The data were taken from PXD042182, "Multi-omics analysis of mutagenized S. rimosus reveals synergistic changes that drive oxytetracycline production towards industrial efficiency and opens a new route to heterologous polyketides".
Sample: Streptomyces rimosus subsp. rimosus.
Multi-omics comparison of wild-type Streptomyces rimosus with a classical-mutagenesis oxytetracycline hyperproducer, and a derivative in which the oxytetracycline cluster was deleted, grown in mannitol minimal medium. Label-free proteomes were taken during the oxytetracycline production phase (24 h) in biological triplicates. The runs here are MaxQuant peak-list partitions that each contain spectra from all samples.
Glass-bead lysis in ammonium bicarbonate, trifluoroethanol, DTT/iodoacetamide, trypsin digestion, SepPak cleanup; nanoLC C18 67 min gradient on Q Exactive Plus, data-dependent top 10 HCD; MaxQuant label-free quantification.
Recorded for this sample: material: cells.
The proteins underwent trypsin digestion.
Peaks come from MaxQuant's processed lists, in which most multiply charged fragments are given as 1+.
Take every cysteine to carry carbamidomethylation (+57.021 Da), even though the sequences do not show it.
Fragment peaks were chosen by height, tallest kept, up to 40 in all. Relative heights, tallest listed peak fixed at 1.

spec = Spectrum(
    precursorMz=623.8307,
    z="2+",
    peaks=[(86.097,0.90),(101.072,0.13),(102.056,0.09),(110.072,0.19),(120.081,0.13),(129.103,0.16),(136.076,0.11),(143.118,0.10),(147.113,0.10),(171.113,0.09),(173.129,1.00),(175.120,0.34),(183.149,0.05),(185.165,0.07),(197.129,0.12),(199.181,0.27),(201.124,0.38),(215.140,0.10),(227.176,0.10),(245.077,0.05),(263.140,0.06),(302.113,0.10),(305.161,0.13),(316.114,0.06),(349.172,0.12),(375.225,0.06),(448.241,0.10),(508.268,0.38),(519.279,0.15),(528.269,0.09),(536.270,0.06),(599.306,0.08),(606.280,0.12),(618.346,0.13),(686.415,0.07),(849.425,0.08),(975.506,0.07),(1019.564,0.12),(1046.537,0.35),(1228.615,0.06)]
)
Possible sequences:
1. TVADEIVAVSDK, 0.99
Modified residues: none
Elemental formula: C53H91N13O21
Calculated mass: 1245.6452 Da
Precursor error: +1.3 ppm
From protein: Cystathionine beta-synthase (cbs, A0ABY3Z5W8)
Residues: 301-312
Organism: Streptomyces rimosus
Precursor neutral mass: 1245.647 Da
Marked peaks: 86.097 (immonium L/I), 102.056 (immonium E), 129.103 (y1-18), 143.118 (VA-28 internal), 147.113 (y1), 171.113 (VA internal), 173.129 (a2), 201.124 (b2), 245.077 (DE internal), 316.114 (ADE internal), 349.172 (y3), 448.241 (y4), 519.279 (y5), 618.346 (y6), 975.506 (y9), 1046.537 (y10)